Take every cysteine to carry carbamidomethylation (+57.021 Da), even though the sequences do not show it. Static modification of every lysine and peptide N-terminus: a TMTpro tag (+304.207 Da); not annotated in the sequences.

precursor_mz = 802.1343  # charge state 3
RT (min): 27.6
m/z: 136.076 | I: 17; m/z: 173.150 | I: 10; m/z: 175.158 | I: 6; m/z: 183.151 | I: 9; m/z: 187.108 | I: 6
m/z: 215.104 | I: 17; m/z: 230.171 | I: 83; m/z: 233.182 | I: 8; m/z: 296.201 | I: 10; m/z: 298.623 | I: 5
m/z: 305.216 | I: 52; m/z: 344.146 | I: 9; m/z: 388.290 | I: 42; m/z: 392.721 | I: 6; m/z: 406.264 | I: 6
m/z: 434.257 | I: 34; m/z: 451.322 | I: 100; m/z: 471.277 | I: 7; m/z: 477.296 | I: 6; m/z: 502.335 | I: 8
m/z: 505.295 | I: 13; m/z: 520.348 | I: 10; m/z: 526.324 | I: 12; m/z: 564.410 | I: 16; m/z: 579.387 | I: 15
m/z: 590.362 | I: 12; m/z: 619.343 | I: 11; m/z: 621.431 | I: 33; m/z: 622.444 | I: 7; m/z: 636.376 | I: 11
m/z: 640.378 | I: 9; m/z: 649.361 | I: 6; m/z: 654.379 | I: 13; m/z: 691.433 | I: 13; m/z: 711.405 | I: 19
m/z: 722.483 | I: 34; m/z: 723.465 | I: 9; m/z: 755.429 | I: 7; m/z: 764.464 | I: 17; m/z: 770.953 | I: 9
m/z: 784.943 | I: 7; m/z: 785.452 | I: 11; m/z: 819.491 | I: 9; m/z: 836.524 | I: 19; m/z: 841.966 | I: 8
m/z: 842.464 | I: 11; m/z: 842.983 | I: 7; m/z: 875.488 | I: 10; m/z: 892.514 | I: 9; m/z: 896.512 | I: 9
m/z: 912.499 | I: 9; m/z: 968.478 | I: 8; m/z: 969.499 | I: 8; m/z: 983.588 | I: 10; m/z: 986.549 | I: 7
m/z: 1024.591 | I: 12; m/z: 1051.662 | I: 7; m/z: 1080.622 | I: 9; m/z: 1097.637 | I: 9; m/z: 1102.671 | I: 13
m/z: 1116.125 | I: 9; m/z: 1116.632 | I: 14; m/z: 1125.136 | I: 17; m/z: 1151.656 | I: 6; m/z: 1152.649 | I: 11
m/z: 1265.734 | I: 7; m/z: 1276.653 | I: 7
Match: EANKQQNFNTGIK
Confidence: near certain
Modifications: only the fixed ones
Molecular formula: C87[13C]21H177N23[15N]6O31
Calculated monoisotopic mass: 2403.3692 Da
Intensity explained: 48%
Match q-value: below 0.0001
Measured neutral mass: 2403.381 Da
Peak identities: 305.216 = tag ion, 406.264 = a1, 434.257 = b1, 451.322 = y1, 477.296 = a2, 505.295 = b2, 526.324 = b4++, 564.410 = y2, 590.362 = b5++, 619.343 = b3, 621.431 = y3, 654.379 = b6++, 711.405 = b7++, 722.483 = y4, 784.943 = b8++, 785.452 = b8++ 13C, 819.491 = y5-NH3, 836.524 = y5, 841.966 = b9++, 842.464 = b9++ 13C, 912.499 = b11-NH3++, 983.588 = y6, 1051.662 = b4, 1080.622 = y7-NH3, 1097.637 = y7

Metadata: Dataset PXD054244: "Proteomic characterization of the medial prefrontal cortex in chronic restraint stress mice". This one is from Mus musculus. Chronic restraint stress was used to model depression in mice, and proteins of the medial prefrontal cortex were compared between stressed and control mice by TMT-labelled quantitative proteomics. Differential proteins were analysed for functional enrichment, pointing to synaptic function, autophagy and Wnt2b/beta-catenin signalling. The sample: material: medial prefrontal cortex. Digestion enzyme: trypsin. Instrument | Orbitrap Fusion Lumos.